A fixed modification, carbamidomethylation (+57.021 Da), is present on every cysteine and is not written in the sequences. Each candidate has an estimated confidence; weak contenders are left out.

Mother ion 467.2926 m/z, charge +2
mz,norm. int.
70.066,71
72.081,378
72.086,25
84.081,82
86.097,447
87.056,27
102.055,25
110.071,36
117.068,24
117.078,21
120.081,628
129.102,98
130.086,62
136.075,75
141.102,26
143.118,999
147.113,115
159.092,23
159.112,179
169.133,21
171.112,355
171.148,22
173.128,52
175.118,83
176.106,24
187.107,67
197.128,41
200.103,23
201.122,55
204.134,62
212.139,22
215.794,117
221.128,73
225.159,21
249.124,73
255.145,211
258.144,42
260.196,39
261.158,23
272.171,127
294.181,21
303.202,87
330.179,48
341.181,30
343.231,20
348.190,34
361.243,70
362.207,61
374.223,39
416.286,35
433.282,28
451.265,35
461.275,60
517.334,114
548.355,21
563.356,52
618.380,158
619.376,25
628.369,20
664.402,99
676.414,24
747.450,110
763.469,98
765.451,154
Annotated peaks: {"147.113": "y1", "204.134": "y2", "303.202": "y3", "416.286": "y4", "563.356": "y5", "664.402": "y6", "763.469": "y7", "171.112": "b2", "129.102": "y1-H2O", "130.086": "y1-NH3", "187.107": "y2-NH3", "143.118": "a2", "173.128": "internal-VT-CO", "201.122": "internal-VT", "221.128": "internal-TF-CO", "249.124": "internal-TF", "261.158": "internal-FL", "330.179": "internal-VTF-H2O", "348.190": "internal-VTF", "362.207": "internal-TFL", "461.275": "internal-VTFL", "72.081": "Imm-V", "84.081": "Imm-K-NH3", "86.097": "Imm-L/I", "120.081": "Imm-F"}
Candidate peptides: {"AVVTFLVGK": "99%"}
PTMs: none; Calculated monoisotopic mass: 932.5695 Da; Explained intensity: 65%; Precursor neutral mass: 932.571 Da

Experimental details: For digestion, trypsin was used. Fragmentation by HCD; spectra measured on Q Exactive HF-X.